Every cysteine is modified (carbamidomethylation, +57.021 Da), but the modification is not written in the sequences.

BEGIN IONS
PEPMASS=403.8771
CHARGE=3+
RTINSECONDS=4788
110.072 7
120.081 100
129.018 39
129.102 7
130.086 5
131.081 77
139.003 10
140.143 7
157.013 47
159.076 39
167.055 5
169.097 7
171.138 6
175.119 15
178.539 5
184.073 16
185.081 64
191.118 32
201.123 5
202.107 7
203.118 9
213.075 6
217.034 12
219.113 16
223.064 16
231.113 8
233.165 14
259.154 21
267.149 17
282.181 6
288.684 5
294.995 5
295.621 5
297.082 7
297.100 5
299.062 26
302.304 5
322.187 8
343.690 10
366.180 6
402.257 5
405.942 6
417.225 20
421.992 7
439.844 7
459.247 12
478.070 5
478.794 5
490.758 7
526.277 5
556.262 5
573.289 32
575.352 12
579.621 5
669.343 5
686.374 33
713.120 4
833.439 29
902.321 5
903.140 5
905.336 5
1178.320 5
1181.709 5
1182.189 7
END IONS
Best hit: SAAFFLNHFR (confidence 99%)
Modified residues: none | Elemental formula: C58H80N16O13 | Calculated mass: 1208.6091 Da | Precursor error: +0.3 ppm | Intensity explained: 49% | Cleavages seen: 8 of 9 | Protein match: Conserved ATP/GTP binding protein (A0A0F7SXH9) | Residues: 296-305
Peak annotations: 175.119 y1, 322.187 y2, 459.247 y3, 573.289 y4, 686.374 y5, 343.690 y5(2+), 833.439 y6, 417.225 y6(2+), 490.758 y7(2+), 526.277 y8(2+), 159.076 b2, 556.262 y4-NH3, 669.343 y5-NH3, 131.081 a2, 191.118 AF-CO internal, 219.113 AF internal, 366.180 AFF internal, 110.072 imm(H), 120.081 imm(F)

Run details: Source organism: Phaffia rhodozyma. Protein digestion was performed with trypsin. How were the spectra acquired? On Q Exactive HF-X, using HCD.